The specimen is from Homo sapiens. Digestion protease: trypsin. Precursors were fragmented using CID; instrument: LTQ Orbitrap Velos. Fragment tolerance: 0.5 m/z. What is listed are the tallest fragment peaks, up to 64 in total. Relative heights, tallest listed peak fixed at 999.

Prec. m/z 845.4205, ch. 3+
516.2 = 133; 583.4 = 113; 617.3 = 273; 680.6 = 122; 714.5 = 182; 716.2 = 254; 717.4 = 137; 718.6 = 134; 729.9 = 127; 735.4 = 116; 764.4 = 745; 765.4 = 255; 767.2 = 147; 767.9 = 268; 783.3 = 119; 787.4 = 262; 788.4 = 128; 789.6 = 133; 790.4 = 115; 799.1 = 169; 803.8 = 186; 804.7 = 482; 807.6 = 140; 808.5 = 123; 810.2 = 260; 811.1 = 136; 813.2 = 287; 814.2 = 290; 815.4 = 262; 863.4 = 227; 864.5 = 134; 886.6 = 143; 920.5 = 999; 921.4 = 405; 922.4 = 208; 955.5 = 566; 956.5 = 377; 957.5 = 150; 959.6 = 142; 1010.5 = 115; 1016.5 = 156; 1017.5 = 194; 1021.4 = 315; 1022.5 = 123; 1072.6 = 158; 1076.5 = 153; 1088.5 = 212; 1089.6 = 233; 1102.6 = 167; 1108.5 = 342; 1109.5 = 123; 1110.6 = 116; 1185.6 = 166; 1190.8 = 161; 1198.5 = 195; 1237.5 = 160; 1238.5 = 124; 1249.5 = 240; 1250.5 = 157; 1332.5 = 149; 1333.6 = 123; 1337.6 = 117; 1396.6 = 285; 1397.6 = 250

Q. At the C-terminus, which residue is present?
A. K, lysine.

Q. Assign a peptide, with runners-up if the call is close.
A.
- IK[+8.0142]WGDAGAEYVVESTGVFTTMEK[+8.0142] (99%)

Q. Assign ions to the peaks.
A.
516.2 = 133 [y4+]; 583.4 = 113 [?]; 617.3 = 273 [y5+]; 680.6 = 122 [?]; 714.5 = 182 [?]; 716.2 = 254 [?]; 717.4 = 137 [?]; 718.6 = 134 [?]; 729.9 = 127 [?]; 735.4 = 116 [?]; 764.4 = 745 [y6+]; 765.4 = 255 [y6+ iso1]; 767.2 = 147 [?]; 767.9 = 268 [?]; 783.3 = 119 [?]; 787.4 = 262 [?]; 788.4 = 128 [?]; 789.6 = 133 [?]; 790.4 = 115 [?]; 799.1 = 169 [?]; 803.8 = 186 [?]; 804.7 = 482 [?]; 807.6 = 140 [?]; 808.5 = 123 [?]; 810.2 = 260 [?]; 811.1 = 136 [?]; 813.2 = 287 [?]; 814.2 = 290 [?]; 815.4 = 262 [?]; 863.4 = 227 [y7+]; 864.5 = 134 [?]; 886.6 = 143 [?]; 920.5 = 999 [y8+]; 921.4 = 405 [y8+ iso1]; 922.4 = 208 [?]; 955.5 = 566 [?]; 956.5 = 377 [?]; 957.5 = 150 [?]; 959.6 = 142 [b18++]; 1010.5 = 115 [?]; 1016.5 = 156 [?]; 1017.5 = 194 [?]; 1021.4 = 315 [y9+ or y19++]; 1022.5 = 123 [?]; 1072.6 = 158 [?]; 1076.5 = 153 [?]; 1088.5 = 212 [?]; 1089.6 = 233 [?]; 1102.6 = 167 [?]; 1108.5 = 342 [y10+]; 1109.5 = 123 [y10+ iso1]; 1110.6 = 116 [?]; 1185.6 = 166 [?]; 1190.8 = 161 [b22++]; 1198.5 = 195 [b11+]; 1237.5 = 160 [y11+]; 1238.5 = 124 [y11+ iso1]; 1249.5 = 240 [?]; 1250.5 = 157 [?]; 1332.5 = 149 [?]; 1333.6 = 123 [?]; 1337.6 = 117 [?]; 1396.6 = 285 [?]; 1397.6 = 250 [?]